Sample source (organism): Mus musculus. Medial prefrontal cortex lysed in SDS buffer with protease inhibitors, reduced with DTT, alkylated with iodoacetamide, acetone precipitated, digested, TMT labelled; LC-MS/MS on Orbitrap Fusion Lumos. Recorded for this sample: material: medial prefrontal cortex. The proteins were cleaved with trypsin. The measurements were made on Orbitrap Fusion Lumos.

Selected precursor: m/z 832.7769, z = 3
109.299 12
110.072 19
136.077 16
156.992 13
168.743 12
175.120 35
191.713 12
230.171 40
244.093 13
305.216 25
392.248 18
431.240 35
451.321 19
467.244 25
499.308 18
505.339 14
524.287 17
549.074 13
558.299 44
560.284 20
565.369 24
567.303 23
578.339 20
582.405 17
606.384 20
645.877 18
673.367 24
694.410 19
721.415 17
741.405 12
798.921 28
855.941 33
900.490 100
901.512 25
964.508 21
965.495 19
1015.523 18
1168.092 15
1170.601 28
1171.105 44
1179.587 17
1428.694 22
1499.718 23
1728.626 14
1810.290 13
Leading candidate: (tmtpro)-K(tmtpro)MEASYYDNIIEQQR
P(correct): 99%
Monoisotopic mass: 2495.2976 Da; Precursor mass error: +4.5 ppm; Share of listed intensity explained: 41%; Species: Mus musculus
Matched peaks:
m/z 136.077: immonium Y
m/z 175.120: y1+
m/z 305.216: cleaved tag
m/z 431.240: y3+
m/z 499.308: b3++
m/z 560.284: y4+
m/z 578.339: b5++
m/z 673.367: y5+
m/z 741.405: b7++
m/z 798.921: b8++
m/z 855.941: b9++
m/z 900.490: y7+
m/z 1015.523: y8+
m/z 1428.694: y11+
m/z 1499.718: y12+